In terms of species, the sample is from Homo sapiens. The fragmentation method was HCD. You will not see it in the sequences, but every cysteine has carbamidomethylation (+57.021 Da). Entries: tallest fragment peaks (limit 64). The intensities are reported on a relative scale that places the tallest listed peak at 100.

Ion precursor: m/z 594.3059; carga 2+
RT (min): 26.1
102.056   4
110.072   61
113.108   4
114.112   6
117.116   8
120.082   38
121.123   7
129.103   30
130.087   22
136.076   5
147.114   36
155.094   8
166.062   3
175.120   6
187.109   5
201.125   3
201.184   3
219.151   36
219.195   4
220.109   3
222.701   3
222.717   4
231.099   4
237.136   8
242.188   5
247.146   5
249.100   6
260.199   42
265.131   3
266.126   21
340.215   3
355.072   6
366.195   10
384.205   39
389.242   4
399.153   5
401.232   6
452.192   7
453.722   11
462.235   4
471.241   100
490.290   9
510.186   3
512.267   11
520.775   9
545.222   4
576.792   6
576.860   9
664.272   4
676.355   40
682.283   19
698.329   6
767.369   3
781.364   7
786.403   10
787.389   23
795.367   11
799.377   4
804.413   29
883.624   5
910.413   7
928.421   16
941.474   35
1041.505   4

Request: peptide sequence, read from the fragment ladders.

A precursor at m/z 594.3059 with charge 2+ means a neutral mass of 1186.597 Da.

y ladder, read from the C-terminal end, beginning with water plus a proton (19.018):
y1 147.114: +128.096 = K
y2 260.199: +113.085 = L/I
y3 389.242: +129.043 = E
y4 490.290: +101.048 = T
y? 676.355: +186.065 = a gap that may be W, or A + D, or E + G (this step gives no order)
y? 804.413: +128.058 = Q
y? 941.474: +137.061 = H
From: last y ion; to: whole peptide (MH+); difference: 246.13 = a gap that may be F + V (this step gives no order)

b series read N-terminus first; origin at a proton (1.007):
b2 247.146: +246.139 = a gap that may be F + V (this step gives no order)
b3 384.205: +137.059 = H
b4 512.267: +128.062 = Q
b? 698.329: +186.062 = a gap that may be W, or A + D, or E + G (this step gives no order)
b? 799.377: +101.048 = T
b? 928.421: +129.044 = E
b? 1041.505: +113.084 = L/I
Going from the last b ion to the whole peptide (MH+ minus water): 128.09 = K

Sequence with mass gaps: (246.139 Da)HQ(186.062 Da)TELK. L is written for L/I.

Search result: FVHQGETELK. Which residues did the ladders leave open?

- FV: calculated 246.137, observed 246.139
- GE: calculated 186.064, observed 186.062
Whole peptide: calculated 1186.598 Da, measured 1186.597.

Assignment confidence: confident, 99%
Explained peaks: 102.06 [immonium E], 110.07 [immonium H], 120.08 [immonium F], 129.10 [y1-H2O+], 130.09 [y1-NH3+], 147.11 [y1+], 219.15 [a2+], 231.10 [internal ET], 237.14 [internal VH], 242.19 [y2-H2O+], 247.15 [b2+], 260.20 [y2+], 266.13 [internal HQ], 366.20 [b3-H2O+], 384.21 [b3+], 389.24 [y3+], 452.19 [internal HQGE], 462.24 [y8-H2O++], 471.24 [y8++], 490.29 [y4+], 512.27 [b4+], 520.78 [y9++], 676.36 [y6+], 698.33 [b6+], 781.36 [b7-H2O+], 786.40 [y7-H2O+], 787.39 [y7-NH3+], 799.38 [b7+], 804.41 [y7+], 910.41 [b8-H2O+], 928.42 [b8+], 941.47 [y8+], 1041.51 [b9+]